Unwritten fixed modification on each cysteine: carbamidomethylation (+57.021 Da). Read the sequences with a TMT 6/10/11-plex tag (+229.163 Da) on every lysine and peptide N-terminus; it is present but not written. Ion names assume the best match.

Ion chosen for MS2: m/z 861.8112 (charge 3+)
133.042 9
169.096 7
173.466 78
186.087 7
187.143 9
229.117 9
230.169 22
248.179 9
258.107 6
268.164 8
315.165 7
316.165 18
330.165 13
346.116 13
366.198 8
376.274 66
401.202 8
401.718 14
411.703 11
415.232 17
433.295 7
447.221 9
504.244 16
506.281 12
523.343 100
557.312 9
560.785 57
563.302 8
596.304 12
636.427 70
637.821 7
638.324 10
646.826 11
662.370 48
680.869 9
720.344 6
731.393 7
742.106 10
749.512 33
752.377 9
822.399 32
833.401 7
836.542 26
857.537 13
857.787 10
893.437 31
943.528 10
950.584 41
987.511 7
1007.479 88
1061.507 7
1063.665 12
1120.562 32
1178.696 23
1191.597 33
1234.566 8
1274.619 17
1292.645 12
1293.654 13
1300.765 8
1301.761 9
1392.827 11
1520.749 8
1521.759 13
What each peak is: 376.274 [y(1) +K]; 523.343 [y(2) +F]; 636.427 [y(3) +L]; 749.512 [y(4) +L]; 836.542 [y(5) +S]; 950.584 [y(6) +N]; 1063.665 [y(7) +L]; 1178.696 [y(8) +D]; 1392.827 [y(10) +TI]; 506.281 [b(2) +FE]; 563.302 [b(3) +G]; 662.370 [b(4) +V]; 822.399 [b(5) +C]; 893.437 [b(6) +A]; 1007.479 [b(7) +N]; 1120.562 [b(8) +L]; 1191.597 [b(9) +A]; 1292.645 [b(10) +T]; 1520.749 [b(12) +ID]; 186.087 [AN internal]; 229.117 [ID internal]; 315.165 [LNS internal]; 330.165 [TID internal]; 346.116 [CAN internal]; 401.202 [ATID internal]; 133.042 [C(cam) immonium]; 230.169 [tag ion]; 1293.654 [b(10) isotope]; 1521.759 [b(12) isotope]
Sequence: FEGVCANLATIDLNSLLFK
Conf.: 99%
Modified residues: only the fixed ones; Formula: C112[13C]8H193N25[15N]2O33S; Calculated mass: 2582.4184 Da; Bonds covered: 17 of 18; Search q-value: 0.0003; Species: Chaetomium thermophilum; Measured neutral mass: 2582.412 Da; Residues whose order the peaks leave open: F1-E2

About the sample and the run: The analysed material came from Thermochaetoides thermophila. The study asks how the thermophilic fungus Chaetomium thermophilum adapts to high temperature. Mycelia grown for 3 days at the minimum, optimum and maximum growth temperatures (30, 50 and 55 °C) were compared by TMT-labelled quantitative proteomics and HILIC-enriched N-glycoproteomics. The sample: strain: CGMCC 3.17990; material: mycelium; medium: CCM medium; time: 3 days growth; temperature: 30, 50 and 55 °C mixed in one TMT set; fraction: 4. Enzyme used for proteolysis: trypsin. MS2 spectra: HCD, acquired on Q Exactive Plus.